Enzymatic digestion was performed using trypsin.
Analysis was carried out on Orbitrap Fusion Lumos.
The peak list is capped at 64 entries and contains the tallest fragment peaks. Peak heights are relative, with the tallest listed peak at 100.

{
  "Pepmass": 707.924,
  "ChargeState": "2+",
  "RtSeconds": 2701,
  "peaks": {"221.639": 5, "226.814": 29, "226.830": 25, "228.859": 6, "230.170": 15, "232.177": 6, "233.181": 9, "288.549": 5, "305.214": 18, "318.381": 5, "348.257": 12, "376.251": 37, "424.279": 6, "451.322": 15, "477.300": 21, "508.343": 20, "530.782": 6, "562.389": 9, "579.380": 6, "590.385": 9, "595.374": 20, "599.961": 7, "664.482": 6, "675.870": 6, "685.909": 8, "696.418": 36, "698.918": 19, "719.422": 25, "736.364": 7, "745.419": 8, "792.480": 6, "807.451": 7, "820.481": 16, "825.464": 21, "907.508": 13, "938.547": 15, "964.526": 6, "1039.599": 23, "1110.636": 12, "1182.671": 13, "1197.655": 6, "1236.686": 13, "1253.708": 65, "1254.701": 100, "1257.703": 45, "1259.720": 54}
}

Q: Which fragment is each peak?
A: {"451.322": "y1", "508.343": "y2", "595.374": "y3", "696.418": "y4", "825.464": "y5", "938.547": "y6", "1039.599": "y7", "376.251": "b1", "477.300": "b2", "590.385": "b3", "719.422": "b4", "820.481": "b5", "907.508": "b6", "964.526": "b7", "807.451": "y5-H2O", "348.257": "a1", "562.389": "a3", "792.480": "a5", "698.918": "prec-H2O++", "305.214": "intact tag"}

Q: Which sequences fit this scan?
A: [TMTpro]-ATLETSGK[TMTpro]
Chance of being right: 99%

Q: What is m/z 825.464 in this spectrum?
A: Ion y5 is the peak at m/z 825.464: the last 5 residues (ETSGK), charge 1+.